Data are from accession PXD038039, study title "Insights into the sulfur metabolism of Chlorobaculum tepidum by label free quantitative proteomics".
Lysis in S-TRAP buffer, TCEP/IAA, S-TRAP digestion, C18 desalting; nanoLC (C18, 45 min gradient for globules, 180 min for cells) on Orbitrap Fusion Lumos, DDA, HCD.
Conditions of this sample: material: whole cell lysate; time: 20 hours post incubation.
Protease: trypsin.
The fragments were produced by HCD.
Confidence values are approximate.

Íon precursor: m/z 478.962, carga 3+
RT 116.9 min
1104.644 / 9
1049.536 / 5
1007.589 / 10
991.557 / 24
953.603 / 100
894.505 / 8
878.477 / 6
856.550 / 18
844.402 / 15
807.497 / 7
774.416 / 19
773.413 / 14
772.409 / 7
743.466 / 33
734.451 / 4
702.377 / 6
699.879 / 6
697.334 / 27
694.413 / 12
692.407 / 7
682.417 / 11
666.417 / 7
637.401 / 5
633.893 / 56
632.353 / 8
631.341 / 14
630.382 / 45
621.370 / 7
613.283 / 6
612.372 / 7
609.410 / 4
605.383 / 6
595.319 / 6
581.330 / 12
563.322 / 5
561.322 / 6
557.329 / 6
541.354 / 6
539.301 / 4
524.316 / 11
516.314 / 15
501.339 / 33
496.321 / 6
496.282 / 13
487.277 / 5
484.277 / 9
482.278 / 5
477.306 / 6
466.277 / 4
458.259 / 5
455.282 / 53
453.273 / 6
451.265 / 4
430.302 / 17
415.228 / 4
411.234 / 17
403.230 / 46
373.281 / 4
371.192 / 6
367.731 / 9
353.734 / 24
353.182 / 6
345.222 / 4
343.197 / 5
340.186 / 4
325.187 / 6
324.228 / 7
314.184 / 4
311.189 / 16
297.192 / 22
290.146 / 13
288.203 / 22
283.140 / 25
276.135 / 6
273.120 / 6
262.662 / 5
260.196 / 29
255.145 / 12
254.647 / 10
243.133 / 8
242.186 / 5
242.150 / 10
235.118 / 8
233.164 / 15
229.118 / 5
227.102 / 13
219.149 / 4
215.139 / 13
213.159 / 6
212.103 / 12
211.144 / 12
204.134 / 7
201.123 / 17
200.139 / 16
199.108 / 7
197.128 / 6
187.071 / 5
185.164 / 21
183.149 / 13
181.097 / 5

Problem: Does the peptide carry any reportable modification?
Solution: No.

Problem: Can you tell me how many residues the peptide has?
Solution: Number of residues: 15.

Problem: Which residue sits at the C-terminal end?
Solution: Lysine, symbol K.

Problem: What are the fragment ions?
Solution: y9 (953.60), y13++ (633.89), y14+++ (455.28), y6 (630.38), y7 (743.47), y5 (501.34), y2 (260.20), b4 (283.14), int. AKP (297.19), y8 (856.55), int. PGGAK (411.23), y4 (430.30), int. PGG (212.10), a4 (255.15), int. PLIEAG (581.33), y14++ (682.42), int. AGL (242.15), b8 (692.41), y6-H2O (612.37), int. PLI (324.23), int. IEAG (371.19), y10++ (541.35), int. PLIE (453.27), y12++ (605.38), y9++ (477.31), y2-H2O (242.19), int. GGAK (314.18), y3 (373.28)

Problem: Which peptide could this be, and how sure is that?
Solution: APGGAKPLIEAGLLK 0.99
Likely interfering peptide: KSLEVTKPELSADILDR, 4+, precursor 479.27. Ions: y2 (290.15), y3 (403.23), b4 (458.26), y4 (516.31), b5 (557.33), y5 (631.34), y6 (702.38)